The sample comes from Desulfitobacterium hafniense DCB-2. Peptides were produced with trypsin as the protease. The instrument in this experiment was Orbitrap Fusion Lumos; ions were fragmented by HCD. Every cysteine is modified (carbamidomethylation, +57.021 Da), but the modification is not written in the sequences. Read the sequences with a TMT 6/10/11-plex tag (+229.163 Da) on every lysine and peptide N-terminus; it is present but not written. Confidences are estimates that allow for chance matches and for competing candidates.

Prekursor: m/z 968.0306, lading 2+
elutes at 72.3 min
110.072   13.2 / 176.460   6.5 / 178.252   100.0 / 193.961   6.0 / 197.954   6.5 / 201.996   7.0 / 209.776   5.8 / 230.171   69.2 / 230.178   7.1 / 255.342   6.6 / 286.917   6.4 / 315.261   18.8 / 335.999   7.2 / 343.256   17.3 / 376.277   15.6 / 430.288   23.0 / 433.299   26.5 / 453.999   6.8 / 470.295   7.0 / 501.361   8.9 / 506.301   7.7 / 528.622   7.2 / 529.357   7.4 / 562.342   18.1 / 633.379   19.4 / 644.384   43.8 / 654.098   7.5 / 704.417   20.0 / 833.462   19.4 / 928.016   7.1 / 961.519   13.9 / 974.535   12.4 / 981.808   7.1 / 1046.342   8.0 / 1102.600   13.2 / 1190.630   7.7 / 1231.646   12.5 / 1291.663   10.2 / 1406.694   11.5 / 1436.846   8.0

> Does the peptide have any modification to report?
The answer is no.

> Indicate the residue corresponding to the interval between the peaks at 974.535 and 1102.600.
Spacing 128.065 -> glutamine (Q), residue mass 128.059.

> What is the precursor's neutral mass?
The neutral mass is 1934.047 Da, from (m/z − 1.00728) × 2.

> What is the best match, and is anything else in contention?
- LSVDTTQQEAAEGK (99%)

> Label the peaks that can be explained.
| m/z | ion |
|---|---|
| 376.277 | y1 |
| 433.299 | y2 |
| 562.342 | y3 |
| 633.379 | y4 |
| 704.417 | y5 |
| 833.462 | y6 |
| 961.519 | y7 |
| 1190.630 | y9 |
| 1291.663 | y10 |
| 1406.694 | y11 |
| 343.256 | b1 |
| 430.288 | b2 |
| 529.357 | b3 |
| 644.384 | b4 |
| 974.535 | b7 |
| 1102.600 | b8 |
| 1231.646 | b9 |
| 315.261 | a1 |
| 501.361 | a3 |
| 230.171 | whole tag |

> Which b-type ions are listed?
b1, b2, b3, b4, b7, b8 and b9.

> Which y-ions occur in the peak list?
y1, y2, y3, y4, y5, y6, y7, y9, y10 and y11.

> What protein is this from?
Prepilin-type N-terminal cleavage/methylation domain-containing protein (Dhaf_3525, B8FQ82), residues 97 to 110.